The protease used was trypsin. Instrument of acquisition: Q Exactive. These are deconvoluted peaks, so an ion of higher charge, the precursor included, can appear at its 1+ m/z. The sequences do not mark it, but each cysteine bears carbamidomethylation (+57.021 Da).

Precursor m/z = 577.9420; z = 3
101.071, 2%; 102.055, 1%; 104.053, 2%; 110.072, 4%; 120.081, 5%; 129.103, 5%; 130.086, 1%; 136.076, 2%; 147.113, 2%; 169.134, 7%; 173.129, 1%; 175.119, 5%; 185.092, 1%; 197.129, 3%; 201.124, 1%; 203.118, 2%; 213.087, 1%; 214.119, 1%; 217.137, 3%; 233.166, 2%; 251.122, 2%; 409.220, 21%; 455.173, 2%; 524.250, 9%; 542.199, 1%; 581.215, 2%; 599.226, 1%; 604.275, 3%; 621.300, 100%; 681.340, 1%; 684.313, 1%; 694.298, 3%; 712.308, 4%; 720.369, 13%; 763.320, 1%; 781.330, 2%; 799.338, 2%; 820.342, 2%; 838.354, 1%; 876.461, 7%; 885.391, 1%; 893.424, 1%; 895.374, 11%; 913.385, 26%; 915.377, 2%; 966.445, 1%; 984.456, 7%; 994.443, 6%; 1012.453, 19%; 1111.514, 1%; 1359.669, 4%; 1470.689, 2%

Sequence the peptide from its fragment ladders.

The 3+ precursor ion, m/z 577.9420, has neutral mass 1730.804 Da.

y series from the C-terminal end, starting value H2O + H+ (19.018):
y1 175.119: +156.101 = R
y3 409.220: +234.101 = possibly A + Y, or F + S, or H + P (order not shown)
y4 524.250: +115.030 = D
y5 621.300: +97.050 = P
y6 720.369: +99.069 = V
y ion 876.461: +156.092 = possibly R, or G + V (order not shown)
From the last y ion up to MH+: 855.35 = an unresolved gap

The b ladder begins at 1.007 (a proton) and is read from the N-terminus:
b ion 455.173: +454.166 = an unresolved gap
b ion 542.199: +87.026 = S
b ion 599.226: +57.027 = G
b ion 712.308: +113.082 = L/I
b ion 799.338: +87.030 = S
b ion 913.385: +114.047 = perhaps N, or G + G
b ion 1012.453: +99.068 = V
b ion 1111.514: +99.061 = V

Between the cleavages of b 799.338 and y 876.461, by the precursor mass: 57.02 = G
Between the cleavages of b 913.385 and y 876.461, by the precursor mass: 57.03 = G

From these steps alone: (454.166 Da)SGLSGGVVPD(234.101 Da)R. I and L are not distinguished.

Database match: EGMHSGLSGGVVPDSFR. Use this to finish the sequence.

EGMH accounts for the 454.166 gap (calc. 454.163).
SF accounts for the 234.101 gap (calc. 234.100).
Calculated mass 1730.805 Da; observed 1730.804 Da.

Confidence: firm, 99%
Assignments: 102.055 a1+, 104.053 imm. M, 110.072 imm. H, 120.081 imm. F, 169.134 int(VP-CO), 173.129 int(LS-CO), 175.119 y1+, 185.092 int(PD-CO), 197.129 int(VP), 201.124 int(LS), 213.087 int(PD), 214.119 int(GGV), 409.220 y3+, 455.173 b4+, 524.250 y4+, 542.199 b5+, 581.215 b6-H2O+, 599.226 b6+, 604.275 y5-NH3+, 621.300 y5+, 684.313 a7+, 694.298 b7-H2O+, 712.308 b7+, 720.369 y6+, 781.330 b8-H2O+, 799.338 b8+, 838.354 b9-H2O+, 876.461 y8+, 885.391 a10+, 895.374 b10-H2O+, 913.385 b10+, 984.456 a11+, 994.443 b11-H2O+, 1012.453 b11+, 1111.514 b12+